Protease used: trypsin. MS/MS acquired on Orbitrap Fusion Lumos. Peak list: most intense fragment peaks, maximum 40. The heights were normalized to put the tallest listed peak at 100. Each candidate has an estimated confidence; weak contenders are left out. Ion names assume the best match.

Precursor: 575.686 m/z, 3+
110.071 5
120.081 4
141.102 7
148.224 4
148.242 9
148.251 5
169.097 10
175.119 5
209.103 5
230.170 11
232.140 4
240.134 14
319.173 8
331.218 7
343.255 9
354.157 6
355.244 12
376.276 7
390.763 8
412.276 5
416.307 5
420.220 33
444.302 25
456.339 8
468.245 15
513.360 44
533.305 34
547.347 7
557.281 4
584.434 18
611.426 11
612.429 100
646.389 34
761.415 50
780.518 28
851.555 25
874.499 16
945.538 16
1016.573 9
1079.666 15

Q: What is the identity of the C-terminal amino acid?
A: That is arginine (R).

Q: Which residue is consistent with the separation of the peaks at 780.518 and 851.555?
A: The match is alanine (A): gap 71.037, residue mass 71.037.

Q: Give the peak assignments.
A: 141.10 int. PA-CO, 169.10 int. PA, 175.12 y1+, 230.17 whole tag, 232.14 y2+, 240.13 int. PAA, 319.17 y3+, 343.26 b1+, 420.22 y4+, 456.34 b2+, 468.25 int. PAALD, 513.36 b3+, 533.31 y5+, 584.43 a4+, 612.43 b4+, 646.39 y6+, 761.42 y7+, 780.52 b6+, 851.56 b7+, 874.50 y8+, 945.54 y9+, 1016.57 y10+, 1079.67 b9+

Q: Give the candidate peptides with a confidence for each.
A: [TMT6plex]-LIGVPAALDLITSGR
Confidence: high, 99%
Other contenders: nothing close

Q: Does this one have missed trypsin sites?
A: None were missed.